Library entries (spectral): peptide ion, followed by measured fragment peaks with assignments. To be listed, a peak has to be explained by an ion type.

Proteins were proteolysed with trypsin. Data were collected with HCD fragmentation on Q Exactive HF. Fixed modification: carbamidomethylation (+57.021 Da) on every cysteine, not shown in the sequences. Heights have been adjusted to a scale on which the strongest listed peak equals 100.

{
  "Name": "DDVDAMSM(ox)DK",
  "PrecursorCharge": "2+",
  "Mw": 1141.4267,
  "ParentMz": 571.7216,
  "Mz": [129.103, 130.087, 147.113, 203.067, 231.062, 262.141, 302.137, 330.132, 345.179, 350.104, 409.179, 432.210, 445.160, 496.210, 516.201, 563.251, 627.251, 634.290, 698.287, 813.310, 848.387, 912.381],
  "intensity": [14, 16, 20, 57, 100, 19, 12, 14, 10, 8, 12, 19, 10, 39, 7, 17, 16, 28, 36, 73, 14, 11],
  "annotation": ["y1-H2O", "y1-NH3", "y1", "a2", "b2", "y2", "a3", "b3", "y3-CH4SO", "int. SM(ox)D", "y3", "y4-CH4SO", "b4", "y4", "b5", "y5-CH4SO", "y5", "y6-CH4SO", "y6", "y7", "y8-CH4SO", "y8"]
}
Certainty: confident